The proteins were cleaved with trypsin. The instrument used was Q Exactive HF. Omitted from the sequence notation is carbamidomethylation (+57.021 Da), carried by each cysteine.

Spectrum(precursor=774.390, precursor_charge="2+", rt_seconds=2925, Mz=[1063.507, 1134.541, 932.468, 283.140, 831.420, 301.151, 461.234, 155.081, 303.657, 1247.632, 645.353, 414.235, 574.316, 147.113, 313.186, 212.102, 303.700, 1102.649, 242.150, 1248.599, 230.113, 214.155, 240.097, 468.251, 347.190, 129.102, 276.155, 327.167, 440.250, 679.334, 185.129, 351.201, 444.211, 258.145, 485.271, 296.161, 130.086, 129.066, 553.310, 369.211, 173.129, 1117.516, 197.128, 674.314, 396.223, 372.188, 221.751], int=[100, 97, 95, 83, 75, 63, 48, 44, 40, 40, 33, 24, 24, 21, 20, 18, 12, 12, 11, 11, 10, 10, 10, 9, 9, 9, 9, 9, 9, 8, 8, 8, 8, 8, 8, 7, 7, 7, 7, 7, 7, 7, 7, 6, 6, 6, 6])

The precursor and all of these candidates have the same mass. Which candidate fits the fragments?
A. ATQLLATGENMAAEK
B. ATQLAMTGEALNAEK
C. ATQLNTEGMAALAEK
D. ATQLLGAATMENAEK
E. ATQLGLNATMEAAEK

The answer is B.

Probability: 0.99
Explained peaks: 1063.507 (y10), 1134.541 (y11), 932.468 (y9), 283.140 (b3-H2O), 831.420 (y8), 301.151 (b3), 461.234 (y4), 155.081 (b2-H2O), 1247.632 (y12), 645.353 (y6), 414.235 (b4), 574.316 (y5), 147.113 (y1), 313.186 (int(QLA)), 212.102 (int(TQ-H2O)), 242.150 (int(QL)), 230.113 (int(TQ)), 214.155 (int(QL-CO)), 468.251 (b5-NH3), 347.190 (y3), 129.102 (y1-H2O), 276.155 (y2), 679.334 (y13-H2O++), 185.129 (int(LA)), 444.211 (y4-NH3), 258.145 (y2-H2O), 485.271 (b5), 130.086 (y1-NH3), 1117.516 (y11-NH3), 396.223 (b4-H2O)